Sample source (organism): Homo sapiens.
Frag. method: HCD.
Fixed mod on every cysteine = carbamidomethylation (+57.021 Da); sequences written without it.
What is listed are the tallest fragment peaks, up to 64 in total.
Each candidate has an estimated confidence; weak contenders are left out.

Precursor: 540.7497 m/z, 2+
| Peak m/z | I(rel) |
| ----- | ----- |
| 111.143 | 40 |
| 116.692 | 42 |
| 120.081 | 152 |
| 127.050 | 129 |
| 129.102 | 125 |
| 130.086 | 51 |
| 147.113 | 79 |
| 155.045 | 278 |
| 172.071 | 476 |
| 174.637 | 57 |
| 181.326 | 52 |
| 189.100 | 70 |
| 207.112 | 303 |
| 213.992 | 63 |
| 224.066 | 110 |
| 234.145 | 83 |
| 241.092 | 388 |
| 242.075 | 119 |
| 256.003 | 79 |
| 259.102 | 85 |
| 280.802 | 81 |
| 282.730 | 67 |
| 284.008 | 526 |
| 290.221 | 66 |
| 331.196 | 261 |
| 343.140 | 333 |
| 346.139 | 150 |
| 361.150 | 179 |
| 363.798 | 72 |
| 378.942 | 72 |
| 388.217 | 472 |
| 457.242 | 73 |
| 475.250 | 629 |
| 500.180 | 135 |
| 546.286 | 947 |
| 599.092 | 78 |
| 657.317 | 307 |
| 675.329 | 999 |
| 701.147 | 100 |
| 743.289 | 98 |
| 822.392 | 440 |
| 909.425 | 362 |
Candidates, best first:
- GNSFEASGPSK - firm, 99%
Monoisotopic mass: 1079.4884 Da; Precursor mass error: -3.2 ppm; From protein: Interleukin enhancer-binding factor 3 (ILF3, Q12906); Protein positions: 440-450; Protein's organism: Homo sapiens; Residues whose order the peaks leave open: G1-N2
Peak labels: 120.081 immonium F; 129.102 y1-H2O; 130.086 y1-NH3; 147.113 y1; 155.045 b2-NH3; 172.071 b2; 234.145 y2; 241.092 b3-H2O; 242.075 b3-NH3; 259.102 b3; 331.196 y3; 388.217 y4; 457.242 y5-H2O; 475.250 y5; 546.286 y6; 657.317 y7-H2O; 675.329 y7; 822.392 y8; 909.425 y9